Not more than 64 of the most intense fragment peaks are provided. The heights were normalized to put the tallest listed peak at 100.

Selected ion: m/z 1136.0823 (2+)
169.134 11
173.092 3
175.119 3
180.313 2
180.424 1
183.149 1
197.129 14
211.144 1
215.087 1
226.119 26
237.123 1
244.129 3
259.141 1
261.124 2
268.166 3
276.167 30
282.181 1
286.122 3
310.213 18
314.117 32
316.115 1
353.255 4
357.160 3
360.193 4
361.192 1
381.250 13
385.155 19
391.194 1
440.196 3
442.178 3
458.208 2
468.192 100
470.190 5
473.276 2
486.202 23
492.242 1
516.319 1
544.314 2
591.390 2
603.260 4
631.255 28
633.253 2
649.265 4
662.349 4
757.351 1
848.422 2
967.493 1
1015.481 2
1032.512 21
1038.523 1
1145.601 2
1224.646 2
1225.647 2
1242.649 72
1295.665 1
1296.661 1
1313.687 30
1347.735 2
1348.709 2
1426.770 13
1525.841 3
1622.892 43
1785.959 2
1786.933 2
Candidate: C[Pyro-carbamidomethyl]VAATYPVLAPLPSWGLTDTR 70%
Neutral mass: 2270.150 Da
Assigned peaks: b5-H2O at 468.192, y11 at 1242.649, y15 at 1622.892, b3 at 314.117, y2 at 276.167, y12 at 1313.687, b6-H2O at 631.255, internal AAT-H2O at 226.119, b5 at 486.202, y9 at 1032.512, b4 at 385.155, internal PVL at 310.213, internal PV at 197.129, internal PVLA at 381.250, y13 at 1426.770, internal PV-CO at 169.134, y6 at 662.349, b6 at 649.265, internal YPV at 360.193, a4 at 357.160, internal AT at 173.092, a3 at 286.122, y14 at 1525.841, internal AAT at 244.129, y1 at 175.119, y16 at 1785.959, y10 at 1145.601, y11-H2O isotope at 1225.647, internal YP at 261.124, internal YPVL at 473.276, internal PVLAPL at 591.390, y11-H2O at 1224.646, y7 at 848.422, a5 at 458.208, y9-NH3 at 1015.481, y3 at 391.194, y4 at 492.242, internal PL-CO at 183.149, internal LAP at 282.181, y12-NH3 at 1296.661, a2 at 215.087, internal PL at 211.144, y2-NH3 at 259.141, y12-H2O at 1295.665

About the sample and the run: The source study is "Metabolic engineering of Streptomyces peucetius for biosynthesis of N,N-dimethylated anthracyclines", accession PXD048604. Sample source (organism): Streptomyces peucetius subsp. caesius. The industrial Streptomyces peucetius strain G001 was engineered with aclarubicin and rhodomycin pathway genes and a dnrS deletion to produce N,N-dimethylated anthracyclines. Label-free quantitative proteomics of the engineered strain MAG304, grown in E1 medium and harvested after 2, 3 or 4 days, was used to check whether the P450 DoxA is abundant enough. Proteolytic enzyme: trypsin. Note that the data were acquired on Q Exactive HF with HCD fragmentation.